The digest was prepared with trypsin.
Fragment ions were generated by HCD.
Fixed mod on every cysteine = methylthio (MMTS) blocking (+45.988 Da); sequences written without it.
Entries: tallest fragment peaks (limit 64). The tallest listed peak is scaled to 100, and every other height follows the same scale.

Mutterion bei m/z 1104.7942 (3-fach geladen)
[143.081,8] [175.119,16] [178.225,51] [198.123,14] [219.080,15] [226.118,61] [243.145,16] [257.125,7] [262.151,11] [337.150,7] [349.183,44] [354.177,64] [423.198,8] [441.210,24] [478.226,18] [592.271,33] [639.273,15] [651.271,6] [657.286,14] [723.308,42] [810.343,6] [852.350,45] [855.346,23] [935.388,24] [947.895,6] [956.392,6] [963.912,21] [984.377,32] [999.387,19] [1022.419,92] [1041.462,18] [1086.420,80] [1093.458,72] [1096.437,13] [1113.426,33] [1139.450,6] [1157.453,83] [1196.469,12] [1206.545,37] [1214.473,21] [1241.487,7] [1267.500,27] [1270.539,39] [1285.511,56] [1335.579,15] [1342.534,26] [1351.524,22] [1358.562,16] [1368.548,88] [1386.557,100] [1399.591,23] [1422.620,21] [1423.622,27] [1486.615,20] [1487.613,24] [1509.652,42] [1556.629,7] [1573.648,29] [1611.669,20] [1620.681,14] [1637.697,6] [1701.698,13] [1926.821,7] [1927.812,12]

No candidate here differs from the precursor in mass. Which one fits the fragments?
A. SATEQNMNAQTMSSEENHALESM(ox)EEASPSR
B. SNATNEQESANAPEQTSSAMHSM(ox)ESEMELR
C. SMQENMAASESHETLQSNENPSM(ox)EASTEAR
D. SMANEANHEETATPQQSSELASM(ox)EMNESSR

The answer is D. Matching b and y ions: 2 for A, 3 for B, 2 for C and 25 for D.

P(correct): 99%
Annotated peaks: y1 at 175.119, int PQ-CO at 198.123, b2 at 219.080, int PQ at 226.118, int QQ at 257.125, y2 at 262.151, y3 at 349.183, int PQQ at 354.177, int PQQS at 441.210, y4 at 478.226, y5 at 592.271, int PQQSSE at 657.286, y6 at 723.308, y7 at 852.350, b8 at 855.346, y8-CH4SO at 935.388, a9 at 956.392, y17(2+) at 963.912, b9 at 984.377, y8 at 999.387, y9-CH4SO at 1022.419, y9 at 1086.420, y10-CH4SO at 1093.458, b10 at 1113.426, y10-H2O at 1139.450, y10 at 1157.453, b11-H2O at 1196.469, y11-CH4SO at 1206.545, b11 at 1214.473, b12-H2O at 1267.500, y11 at 1270.539, b12 at 1285.511, y12-CH4SO at 1335.579, a13 at 1358.562, b13-H2O at 1368.548, b13 at 1386.557, y12 at 1399.591, y13-CH4SO at 1422.620, y13-CH4SO+i at 1423.622, y13 at 1486.615, y13+i at 1487.613, y14-CH4SO at 1509.652, y14-NH3 at 1556.629, y14 at 1573.648, b15 at 1611.669, y15-CH4SO at 1637.697, y15 at 1701.698, y17 at 1926.821, y17+i at 1927.812